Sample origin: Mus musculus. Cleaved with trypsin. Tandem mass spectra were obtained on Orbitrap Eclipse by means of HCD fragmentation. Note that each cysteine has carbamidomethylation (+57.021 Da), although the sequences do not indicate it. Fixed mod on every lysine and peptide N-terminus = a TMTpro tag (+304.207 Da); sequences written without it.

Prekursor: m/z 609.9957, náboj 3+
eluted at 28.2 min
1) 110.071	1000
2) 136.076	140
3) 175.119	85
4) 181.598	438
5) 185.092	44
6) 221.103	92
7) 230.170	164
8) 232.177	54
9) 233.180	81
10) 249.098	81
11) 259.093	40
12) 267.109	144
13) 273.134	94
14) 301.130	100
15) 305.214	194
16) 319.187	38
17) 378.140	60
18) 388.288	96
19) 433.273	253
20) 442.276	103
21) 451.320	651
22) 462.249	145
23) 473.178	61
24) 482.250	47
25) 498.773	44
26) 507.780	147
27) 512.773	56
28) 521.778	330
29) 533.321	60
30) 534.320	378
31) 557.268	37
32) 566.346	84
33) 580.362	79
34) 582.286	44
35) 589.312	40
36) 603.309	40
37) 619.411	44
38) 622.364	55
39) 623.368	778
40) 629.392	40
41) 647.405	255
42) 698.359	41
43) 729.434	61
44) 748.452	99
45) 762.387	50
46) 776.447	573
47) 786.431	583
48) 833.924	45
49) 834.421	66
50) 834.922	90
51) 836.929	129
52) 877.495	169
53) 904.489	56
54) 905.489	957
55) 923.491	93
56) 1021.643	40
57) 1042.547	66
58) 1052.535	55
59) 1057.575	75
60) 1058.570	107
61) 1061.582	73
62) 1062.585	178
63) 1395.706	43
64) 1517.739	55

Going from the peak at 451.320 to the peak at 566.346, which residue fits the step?
They sit 115.026 apart, and that matches aspartate (D) (residue mass 115.027).

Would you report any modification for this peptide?
No reportable modification.

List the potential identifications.
QTLEEHYGDK (prob. 99%)

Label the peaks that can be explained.
* 110.071 = immonium H
* 136.076 = immonium Y
* 249.098 = int(EH-H2O)
* 259.093 = int(EE)
* 267.109 = int(EH)
* 273.134 = int(HY-CO)
* 301.130 = int(HY)
* 305.214 = cleaved tag
* 433.273 = b1
* 451.320 = y1
* 462.249 = y5 2+
* 473.178 = int(HYGD)
* 512.773 = b6-H2O 2+
* 521.778 = b6 2+
* 534.320 = b2
* 566.346 = y2
* 582.286 = y7-H2O 2+
* 603.309 = b7 2+
* 619.411 = a3
* 623.368 = y3
* 629.392 = b3-H2O
* 647.405 = b3
* 698.359 = y9 2+
* 748.452 = a4
* 776.447 = b4
* 786.431 = y4
* 877.495 = a5
* 905.489 = b5
* 923.491 = y5
* 1042.547 = b6
* 1052.535 = y6
* 1395.706 = y9

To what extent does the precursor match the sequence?
Expected m/z 609.9959; deviation -0.4 ppm.

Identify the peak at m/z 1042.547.
What appears at m/z 1042.547 is b6, namely the first 6 residues (QTLEEH), charge 1+.

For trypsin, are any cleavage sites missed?
No missed sites.

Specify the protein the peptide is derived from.
Ester hydrolase C11orf54 homolog (Q91V76), residues 190 to 199 (shared; other genes: 1).